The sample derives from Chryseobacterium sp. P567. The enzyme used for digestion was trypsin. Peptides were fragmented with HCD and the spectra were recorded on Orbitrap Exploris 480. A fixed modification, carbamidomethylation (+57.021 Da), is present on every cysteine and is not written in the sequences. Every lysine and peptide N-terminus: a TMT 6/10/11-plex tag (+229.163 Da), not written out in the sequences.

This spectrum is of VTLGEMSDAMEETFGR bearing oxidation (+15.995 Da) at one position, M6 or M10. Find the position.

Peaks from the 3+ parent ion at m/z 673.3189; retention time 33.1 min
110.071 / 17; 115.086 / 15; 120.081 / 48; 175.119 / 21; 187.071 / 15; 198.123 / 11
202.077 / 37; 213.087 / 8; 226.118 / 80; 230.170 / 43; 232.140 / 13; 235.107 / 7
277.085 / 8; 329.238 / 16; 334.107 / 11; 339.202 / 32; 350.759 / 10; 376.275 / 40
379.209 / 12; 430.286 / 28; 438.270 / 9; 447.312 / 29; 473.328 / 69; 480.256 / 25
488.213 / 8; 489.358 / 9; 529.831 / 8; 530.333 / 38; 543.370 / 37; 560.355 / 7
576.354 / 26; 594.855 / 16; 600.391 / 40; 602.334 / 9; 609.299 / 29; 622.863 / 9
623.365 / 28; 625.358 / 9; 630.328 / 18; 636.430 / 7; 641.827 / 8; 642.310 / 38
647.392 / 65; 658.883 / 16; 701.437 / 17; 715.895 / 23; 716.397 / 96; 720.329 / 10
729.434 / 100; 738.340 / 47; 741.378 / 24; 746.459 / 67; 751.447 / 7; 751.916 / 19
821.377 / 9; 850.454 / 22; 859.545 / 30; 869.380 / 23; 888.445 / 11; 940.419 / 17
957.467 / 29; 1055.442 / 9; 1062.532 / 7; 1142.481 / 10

Assigned site M6: VTLGEM(ox)SDAMEETFGR. Localization to M6 is in line with y7 at 869.380, y8 at 940.419 and y10 at 1142.481; localization to M10 is not.

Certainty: very strong
Fragment assignments: imm F at 120.08; y1 at 175.12; cleaved tag at 230.17; y2 at 232.14; b1 at 329.24; internal-GEM(ox) at 334.11; y3 at 379.21; b2 at 430.29; y4 at 480.26; b3 at 543.37; b4 at 600.39; y5 at 609.30; a5 at 701.44; y6-H2O at 720.33; b5 at 729.43; y6 at 738.34; y7 at 869.38; y8 at 940.42; y9 at 1055.44; y10 at 1142.48